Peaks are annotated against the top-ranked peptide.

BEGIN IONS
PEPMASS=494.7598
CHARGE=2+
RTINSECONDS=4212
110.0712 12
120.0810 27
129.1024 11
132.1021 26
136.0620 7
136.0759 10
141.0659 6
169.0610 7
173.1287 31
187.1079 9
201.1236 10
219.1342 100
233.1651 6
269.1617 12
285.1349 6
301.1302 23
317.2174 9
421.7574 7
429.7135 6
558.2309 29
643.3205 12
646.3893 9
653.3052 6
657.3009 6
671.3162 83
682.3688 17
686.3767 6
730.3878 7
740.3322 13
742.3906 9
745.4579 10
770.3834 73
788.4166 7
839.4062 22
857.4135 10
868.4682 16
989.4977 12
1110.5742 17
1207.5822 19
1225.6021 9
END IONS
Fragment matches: [(110.0712, "Imm-H"), (132.1021, "y1"), (136.0759, "Imm-Y"), (187.1079, "int. VS"), (201.1236, "y2-H2O"), (219.1342, "y2"), (301.1302, "b2"), (558.2309, "b5"), (643.3205, "a6"), (653.3052, "b6-H2O"), (671.3162, "b6"), (742.3906, "a7"), (770.3834, "b7"), (839.4062, "b8-H2O"), (857.4135, "b8")]
Candidate peptides: {"YHGAEIVSL": "99%"}
Calculated monoisotopic mass: 987.5025 Da | Precursor mass error: +2.5 ppm | Explained intensity: 60% | Cleavages seen: 5 of 8 | Neutral mass: 987.505 Da | Stretches of unproven order: Y1-H2, G3-E5

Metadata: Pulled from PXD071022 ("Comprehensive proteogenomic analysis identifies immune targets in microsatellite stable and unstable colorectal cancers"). The analysed material came from Homo sapiens. Peptides analyzed as is, no protease digest. Spectra were acquired on Orbitrap Ascend.